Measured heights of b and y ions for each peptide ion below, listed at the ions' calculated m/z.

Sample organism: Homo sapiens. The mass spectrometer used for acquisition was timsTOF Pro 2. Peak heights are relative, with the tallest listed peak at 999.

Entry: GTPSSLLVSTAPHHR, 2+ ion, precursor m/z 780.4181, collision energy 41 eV
312.178 [172] (y2)
546.290 [999] (y4)
617.327 [792] (y5)
656.361 [655] (b7)
718.374 [551] (y6)
805.406 [672] (y7)
842.462 [740] (b9)
904.475 [396] (y8)
1014.547 [465] (b11)
1017.559 [465] (y9)
1130.643 [362] (y10)
1217.675 [792] (y11)
1385.717 [500] (b14)
1401.760 [603] (y13)

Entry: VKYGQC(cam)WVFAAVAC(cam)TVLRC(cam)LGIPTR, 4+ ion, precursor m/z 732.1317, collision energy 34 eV
228.171 [317] (b2)
368.676 [259] (b6^2)
373.219 [253] (y3)
461.716 [159] (b7^2)
486.303 [470] (y4)
486.774 [141] (y8^2)
511.250 [517] (b8^2)
543.316 [341] (y9^2)
543.325 [370] (y5)
576.314 [141] (b5)
584.784 [235] (b9^2)
592.850 [241] (y10^2)
620.303 [270] (b10^2)
643.374 [247] (y11^2)
655.821 [253] (b11^2)
656.409 [59] (y6)
723.389 [776] (y12^2)
736.345 [253] (b6)
758.908 [576] (y13^2)
808.442 [276] (y14^2)
843.961 [999] (y15^2)
879.479 [288] (y16^2)
922.424 [306] (b7)
953.013 [523] (y17^2)
1002.548 [347] (y18^2)
1021.492 [270] (b8)
1168.561 [135] (b9)
1175.603 [65] (y20^2)
1239.598 [129] (b10)
1310.635 [59] (b11)
1409.703 [88] (b12)

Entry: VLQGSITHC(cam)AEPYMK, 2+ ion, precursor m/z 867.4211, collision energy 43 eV
398.240 [166] (b4)
441.217 [711] (y3)
485.272 [469] (b5)
538.269 [772] (y4)
598.356 [182] (b6)
667.312 [454] (y5)
699.404 [197] (b7)
836.462 [212] (b8)
898.380 [151] (y7)
996.493 [908] (b9)
1035.439 [333] (y8)
1067.530 [500] (b10)
1136.486 [575] (y9)
1196.573 [666] (b11)
1249.570 [348] (y10)
1336.602 [651] (y11)
1393.624 [379] (y12)
1456.689 [394] (b13)
1521.682 [999] (y13)

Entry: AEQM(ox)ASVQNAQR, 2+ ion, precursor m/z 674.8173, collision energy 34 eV
476.181 [524] (b4)
488.258 [687] (y4)
547.218 [524] (b5)
616.316 [999] (y5)
802.417 [799] (y7)
873.454 [637] (y8)
1020.489 [325] (y9)
1277.590 [150] (y11)

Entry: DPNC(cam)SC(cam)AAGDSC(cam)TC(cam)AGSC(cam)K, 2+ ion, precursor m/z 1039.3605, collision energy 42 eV
394.175 [436] (y3)
451.197 [999] (y4)
487.161 [138] (b4)
522.234 [126] (y5)
574.193 [310] (b5)
682.265 [620] (y6)
734.223 [138] (b6)
783.312 [115] (y7)
805.260 [264] (b7)
876.297 [287] (b8)
933.319 [700] (b9)
943.343 [126] (y8)
1030.375 [126] (y9)
1202.423 [494] (y11)
1273.461 [149] (y12)
1504.528 [586] (y14)
1556.487 [390] (b14)

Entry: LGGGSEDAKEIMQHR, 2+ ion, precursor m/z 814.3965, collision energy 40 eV
312.178 [553] (y2)
372.188 [538] (b5)
571.277 [876] (y4)
616.257 [415] (b7)
684.361 [569] (y5)
687.294 [338] (b8)
813.404 [676] (y6)
815.389 [999] (b9)
944.432 [154] (b10)
1012.536 [430] (y8)
1057.516 [154] (b11)
1127.563 [200] (y9)
1256.605 [184] (y10)